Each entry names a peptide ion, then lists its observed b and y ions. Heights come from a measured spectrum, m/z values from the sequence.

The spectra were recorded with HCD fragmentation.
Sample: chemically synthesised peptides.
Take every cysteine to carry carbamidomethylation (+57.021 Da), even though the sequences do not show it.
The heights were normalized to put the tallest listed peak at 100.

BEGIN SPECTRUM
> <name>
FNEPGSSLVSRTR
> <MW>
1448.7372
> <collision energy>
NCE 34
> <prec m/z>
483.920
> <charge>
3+
175.119(5) [y1+];262.119(18) [b2+];309.688(1) [y5++];366.230(2) [y6++];391.161(3) [b3+]
409.746(4) [y7++];453.262(3) [y8++];481.773(19) [y9++];519.300(1) [y4+];530.299(100) [y10++]
594.820(18) [y11++];618.368(2) [y5+];651.842(14) [y12++]
END SPECTRUM

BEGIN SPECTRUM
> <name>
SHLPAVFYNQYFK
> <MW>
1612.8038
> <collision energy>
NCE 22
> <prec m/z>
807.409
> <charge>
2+
225.098(42) [b2+];294.181(2) [y2+];338.182(90) [b3+];506.272(2) [b5+];605.341(5) [b6+]
638.822(4) [y10++];695.364(12) [y11++];699.346(2) [y5+];752.409(2) [b7+];763.893(2) [y12++]
862.409(4) [y6+];1009.478(8) [y7+];1108.546(3) [y8+];1179.583(2) [y9+];1276.636(100) [y10+]
1320.637(1) [b11+];1389.720(15) [y11+];1467.706(1) [b12+]
END SPECTRUM

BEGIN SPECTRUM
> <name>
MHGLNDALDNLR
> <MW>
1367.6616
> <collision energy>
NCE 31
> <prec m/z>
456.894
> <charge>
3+
175.119(13) [y1+];269.107(20) [b2+];277.131(2) [b5++];288.203(6) [y2+];315.682(4) [y5++]
326.128(13) [b3+];334.645(12) [b6++];370.163(2) [b7++];402.246(35) [y3+];439.212(7) [b4+]
517.273(100) [y4+];553.255(9) [b5+];630.357(70) [y5+];668.282(45) [b6+];701.394(6) [y6+]
739.319(27) [b7+]
END SPECTRUM

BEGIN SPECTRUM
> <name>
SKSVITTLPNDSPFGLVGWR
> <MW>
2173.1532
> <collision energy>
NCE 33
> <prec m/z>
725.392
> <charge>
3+
175.119(9) [y1+];216.134(10) [b2+];303.166(2) [b3+];361.198(4) [y2+];402.235(5) [b4+]
418.220(29) [y3+];466.261(30) [y8++];509.777(3) [y9++];515.319(10) [b5+];517.288(26) [y4+]
616.366(6) [b6+];630.372(11) [y5+];672.838(21) [y12++];687.394(58) [y6+];717.414(11) [b7+]
729.380(3) [y13++];830.498(21) [b8+];834.462(37) [y7+];931.515(100) [y8+];1018.547(19) [y9+]
1133.574(12) [y10+];1156.621(3) [b11+];1243.653(5) [b12+];1247.617(9) [y11+];1344.670(12) [y12+]
END SPECTRUM

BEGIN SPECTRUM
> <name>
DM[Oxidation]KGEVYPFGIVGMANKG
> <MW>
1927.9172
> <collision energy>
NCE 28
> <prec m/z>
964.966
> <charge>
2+
204.134(11) [y2+];263.070(22) [b2+];318.177(14) [y3+];389.214(17) [y4+];391.165(11) [b3+]
448.186(8) [b4+];520.255(6) [y5+];789.429(6) [y8+];833.935(36) [y16++];839.360(47) [b7+]
846.450(14) [y9+];907.452(33) [y17++];993.519(6) [y10+];1083.482(6) [b9+];1090.571(100) [y11+]
1253.635(53) [y12+];1352.703(19) [y13+];1538.767(8) [y15+]
END SPECTRUM

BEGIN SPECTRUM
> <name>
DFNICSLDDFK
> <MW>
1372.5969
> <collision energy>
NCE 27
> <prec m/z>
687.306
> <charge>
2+
147.113(6) [y1+];263.103(21) [b2+];294.181(14) [y2+];377.146(53) [b3+];409.208(6) [y3+]
490.230(14) [b4+];499.237(3) [y8++];524.235(11) [y4+];556.258(5) [y9++];629.792(1) [y10++]
637.319(7) [y5+];650.260(3) [b5+];724.351(31) [y6+];884.382(100) [y7+];997.466(33) [y8+]
1111.509(30) [y9+]
END SPECTRUM

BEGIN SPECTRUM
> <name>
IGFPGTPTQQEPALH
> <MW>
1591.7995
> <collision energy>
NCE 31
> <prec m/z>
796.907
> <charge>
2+
156.077(44) [y1+];171.113(8) [b2+];269.161(8) [y2+];318.181(6) [b3+];340.198(2) [y3+]
415.234(2) [b4+];437.251(37) [y4+];472.255(2) [b5+];510.759(22) [y9++];561.283(7) [y10++]
566.293(5) [y5+];573.303(8) [b6+];638.320(100) [y12++];694.352(6) [y6+];711.854(15) [y13++]
740.365(1) [y14++];822.410(5) [y7+];923.458(6) [y8+];1020.511(59) [y9+];1121.559(10) [y10+]
1156.563(1) [b11+];1178.580(9) [y11+];1275.633(21) [y12+]
END SPECTRUM

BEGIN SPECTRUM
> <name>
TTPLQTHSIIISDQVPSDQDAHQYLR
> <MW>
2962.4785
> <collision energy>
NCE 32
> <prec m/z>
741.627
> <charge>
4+
203.103(19) [b2+];288.203(3) [y2+];358.696(1) [y5++];394.214(3) [y6++];443.878(9) [y11+++]
451.266(7) [y3+];546.806(1) [b10++];573.270(6) [y9++];579.325(8) [y4+];616.786(12) [y10++]
665.313(100) [y11++];714.847(8) [y12++];716.384(7) [y5+];779.405(2) [b7+];787.421(9) [y6+]
836.390(2) [y14++];866.437(2) [b8+];879.906(4) [y15++];902.448(6) [y7+];921.135(2) [y24+++]
936.448(2) [y16++];979.521(3) [b9+];1030.506(5) [y8+];1031.526(3) [b19++];1092.605(4) [b10+]
1145.533(3) [y9+];1205.689(5) [b11+];1232.565(4) [y10+];1329.618(35) [y11+];1428.687(2) [y12+]
END SPECTRUM

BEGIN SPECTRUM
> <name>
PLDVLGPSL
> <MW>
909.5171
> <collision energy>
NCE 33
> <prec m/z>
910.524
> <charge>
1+
211.144(12) [b2+];219.134(3) [y2+];316.187(22) [y3+];326.171(100) [b3+];373.208(15) [y4+]
425.239(67) [b4+];486.292(9) [y5+];538.324(14) [b5+];585.361(2) [y6+];595.345(5) [b6+]
END SPECTRUM